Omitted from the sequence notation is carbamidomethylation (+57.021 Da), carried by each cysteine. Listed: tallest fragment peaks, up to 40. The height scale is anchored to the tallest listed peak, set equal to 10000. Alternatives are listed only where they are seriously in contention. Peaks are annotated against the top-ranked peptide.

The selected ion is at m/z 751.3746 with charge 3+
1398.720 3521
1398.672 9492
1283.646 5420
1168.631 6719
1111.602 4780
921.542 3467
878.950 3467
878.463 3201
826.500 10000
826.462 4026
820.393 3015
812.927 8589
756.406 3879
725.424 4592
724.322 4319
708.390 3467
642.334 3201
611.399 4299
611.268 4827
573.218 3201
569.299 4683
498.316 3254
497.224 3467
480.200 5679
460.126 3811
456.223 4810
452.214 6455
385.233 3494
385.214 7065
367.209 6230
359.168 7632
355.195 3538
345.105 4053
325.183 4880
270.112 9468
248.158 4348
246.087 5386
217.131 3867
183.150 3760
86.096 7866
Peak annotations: 248.158 is y2 +TK; 385.214 is y3 +H; 611.399 is y5 +LI; 725.424 is y6 +N; 826.462 is y7 +T; 1111.602 is y10 +GDL; 1168.631 is y11 +G; 1283.646 is y12 +D; 642.334 is y12(2+); 1398.672 is y13 +D; 812.927 is y15(2+) +IL; 878.463 is y16(2+) +M; 270.112 is b3 +DGP; 497.224 is b5 +LN; 367.209 is y3-H2O; 708.390 is y6-NH3; 921.542 is y8-H2O; 480.200 is b5-NH3; 724.322 is b7-NH3; 246.087 is internal NM; 325.183 is internal PLN; 456.223 is internal PLNM; 86.096 is imm L/I
Best hit: DGPLNMILDDGGDLTNLIHTK
Confidence: very strong
Chemical formula: C96H158N26O34S
Calculated monoisotopic mass: 2251.1154 Da
Mass error: -6.0 ppm
Explained intensity: 62%
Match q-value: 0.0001
Taxon: Homo sapiens
Precursor neutral mass: 2251.102 Da
Residues the ladder does not order: D1-P3, L4-N5, G12-L14, T20-K21

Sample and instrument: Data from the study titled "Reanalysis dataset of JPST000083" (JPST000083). The origin of the sample is Homo sapiens. Conditions of this sample: strain: 414C2 induced pluripotent stem cell line; material: cells. The protease here was trypsin. Which instrument? TripleTOF 5600.